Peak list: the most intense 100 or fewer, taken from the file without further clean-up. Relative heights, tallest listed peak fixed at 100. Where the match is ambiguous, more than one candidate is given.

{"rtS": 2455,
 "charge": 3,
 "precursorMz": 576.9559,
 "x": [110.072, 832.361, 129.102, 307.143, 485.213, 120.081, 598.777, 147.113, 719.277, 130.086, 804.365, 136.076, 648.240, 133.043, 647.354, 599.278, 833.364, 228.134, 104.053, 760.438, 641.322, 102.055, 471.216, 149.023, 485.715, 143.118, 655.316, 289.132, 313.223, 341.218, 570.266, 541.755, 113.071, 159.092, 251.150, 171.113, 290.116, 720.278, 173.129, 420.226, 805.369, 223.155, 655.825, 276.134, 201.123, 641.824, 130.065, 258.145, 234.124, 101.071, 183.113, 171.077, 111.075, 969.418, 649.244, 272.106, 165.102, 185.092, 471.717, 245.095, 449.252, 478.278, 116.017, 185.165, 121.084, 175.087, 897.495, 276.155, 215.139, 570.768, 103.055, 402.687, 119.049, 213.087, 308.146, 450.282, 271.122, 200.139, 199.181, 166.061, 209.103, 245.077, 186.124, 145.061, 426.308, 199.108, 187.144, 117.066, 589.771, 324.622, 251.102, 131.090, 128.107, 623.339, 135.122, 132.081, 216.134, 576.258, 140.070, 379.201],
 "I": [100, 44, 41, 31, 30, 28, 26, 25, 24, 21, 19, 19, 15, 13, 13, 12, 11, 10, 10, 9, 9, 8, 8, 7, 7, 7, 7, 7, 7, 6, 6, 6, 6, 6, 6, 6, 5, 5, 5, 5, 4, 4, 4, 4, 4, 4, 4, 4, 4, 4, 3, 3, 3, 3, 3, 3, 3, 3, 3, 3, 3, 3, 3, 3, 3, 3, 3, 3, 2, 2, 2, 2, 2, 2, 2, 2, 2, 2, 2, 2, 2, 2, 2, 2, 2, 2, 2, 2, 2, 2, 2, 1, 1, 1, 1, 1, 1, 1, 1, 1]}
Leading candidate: C[Carbamidomethyl]SREDAIHLGGLIC[Carbamidomethyl]K
Estimated probability: 0.99
Competing matches: nothing close
Modified residues: carbamidomethylation on C1 and carbamidomethylation on C14
Elemental formula: C71H121N23O23S2
Calculated mass: 1727.8447 Da
Share of listed intensity explained: 72%
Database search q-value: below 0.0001
From protein: Unconventional myosin-VIIb (Myo7b, Q99MZ6)
Protein positions: 1923-1937
Taxon: Mus musculus
Observed mass: 1727.846 Da
Order taken from the database: C1-D5
Fragment matches: 110.072 (imm. H), 832.361 (b7), 129.102 (y1-H2O), 307.143 (y2), 485.213 (b8++), 598.777 (b11++), 147.113 (y1), 719.277 (b6), 130.086 (y1-NH3), 804.365 (a7), 648.240 (b5), 133.043 (a1), 647.354 (y6), 599.278 (b11++ 13C), 833.364 (b7 13C), 228.134 (int(LGG)), 760.438 (y7), 102.055 (imm. E), 485.715 (b8++ 13C), 143.118 (int(LG-CO)), 655.316 (b12++), 289.132 (y2-H2O), 341.218 (int(LGGL)), 570.266 (b10++), 541.755 (b9++), 251.150 (int(IH)), 171.113 (int(LG)), 290.116 (y2-NH3), 720.278 (b6 13C), 420.226 (y3), 805.369 (a7 13C), 223.155 (int(IH-CO)), 111.075 (imm. H 13C), 969.418 (b8), 649.244 (b5 13C), 449.252 (y8++), 897.495 (y8), 570.768 (b10++ 13C), 308.146 (y2 13C), 245.077 (int(ED)), 589.771 (b11-H2O++), 324.622 (b5++), 131.090 (y1-NH3 13C)

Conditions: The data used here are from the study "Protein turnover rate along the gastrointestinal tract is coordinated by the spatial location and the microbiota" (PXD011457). This sample is of Mus musculus origin. Experimental condition: fraction: SAX fraction pH 3. Proteins were digested with trypsin. Peptide fragmentation: HCD.